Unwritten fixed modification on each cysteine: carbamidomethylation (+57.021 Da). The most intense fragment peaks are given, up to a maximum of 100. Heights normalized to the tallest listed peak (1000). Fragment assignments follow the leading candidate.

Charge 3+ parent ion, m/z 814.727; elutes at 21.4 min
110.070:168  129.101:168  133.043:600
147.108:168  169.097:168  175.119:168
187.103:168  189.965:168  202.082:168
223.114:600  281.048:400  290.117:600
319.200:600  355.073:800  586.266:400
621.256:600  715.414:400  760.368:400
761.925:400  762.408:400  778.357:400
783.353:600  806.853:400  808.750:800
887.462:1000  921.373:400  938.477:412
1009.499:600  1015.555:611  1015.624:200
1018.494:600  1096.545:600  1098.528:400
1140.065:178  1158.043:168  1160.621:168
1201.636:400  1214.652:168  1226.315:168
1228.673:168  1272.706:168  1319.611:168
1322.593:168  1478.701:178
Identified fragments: 110.070 [H immonium], 129.101 [y1-H2O+], 133.043 [C(cam) immonium], 290.117 [b3-H2O+], 319.200 [y3+], 715.414 [y6+], 760.368 [y20+++], 778.357 [b13++], 887.462 [y8+], 938.477 [y16++], 1009.499 [y17-H2O++], 1015.555 [y9+], 1018.494 [y17++], 1096.545 [y19++], 1140.065 [y20++], 1201.636 [y10+]
Leading candidate: YSGVCHTDLHAWKGDWPLATK, 99%
Calculated monoisotopic mass: 2441.1586 Da
Intensity explained: 46%
Bonds covered: 9 of 20
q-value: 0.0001
Neutral mass: 2441.159 Da

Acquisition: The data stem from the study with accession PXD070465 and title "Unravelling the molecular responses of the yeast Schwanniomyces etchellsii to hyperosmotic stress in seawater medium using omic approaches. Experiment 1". Proteins were digested with trypsin. Instrument | TripleTOF 6600+.